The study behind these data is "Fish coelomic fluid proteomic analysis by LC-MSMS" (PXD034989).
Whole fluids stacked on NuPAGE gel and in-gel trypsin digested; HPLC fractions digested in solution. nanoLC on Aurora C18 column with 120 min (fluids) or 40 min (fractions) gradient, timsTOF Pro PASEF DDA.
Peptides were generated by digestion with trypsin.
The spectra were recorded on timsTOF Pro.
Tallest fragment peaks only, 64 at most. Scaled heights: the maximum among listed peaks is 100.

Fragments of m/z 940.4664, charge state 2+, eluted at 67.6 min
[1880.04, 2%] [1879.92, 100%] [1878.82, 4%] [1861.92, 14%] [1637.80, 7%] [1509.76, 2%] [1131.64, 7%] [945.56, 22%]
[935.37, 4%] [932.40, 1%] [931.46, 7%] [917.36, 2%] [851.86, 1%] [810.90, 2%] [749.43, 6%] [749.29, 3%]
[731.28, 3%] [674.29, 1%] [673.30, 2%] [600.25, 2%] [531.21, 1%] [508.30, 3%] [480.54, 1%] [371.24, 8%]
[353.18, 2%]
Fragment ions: y(3) +PVR (371.24), y(4) +H (508.30), y(7) +GAL (749.43), y(9) +PV (945.56), y(10) +W (1131.64), y(14) (1637.80), b(6) (749.29), b(7) +W (935.37), b(3)-H2O (353.18), b(5)-H2O (600.25), b(6)-H2O (731.28), b(7)-H2O (917.36), parent-H2O^2 (931.46), parent (1879.92)
Hits:
1. ELQC[Carbamidomethyl]SMWPVGALHPVR, probability 0.90
Modified residues: carbamidomethylation on C4
Molecular formula: C83H130N24O22S2
Calculated monoisotopic mass: 1878.9233 Da
Mass error: -2.7 ppm
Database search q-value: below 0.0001
Measured neutral mass: 1878.918 Da
Order not shown by the fragments: E1-L2, Q3-M6, P8-V9, G10-L12, P14-R16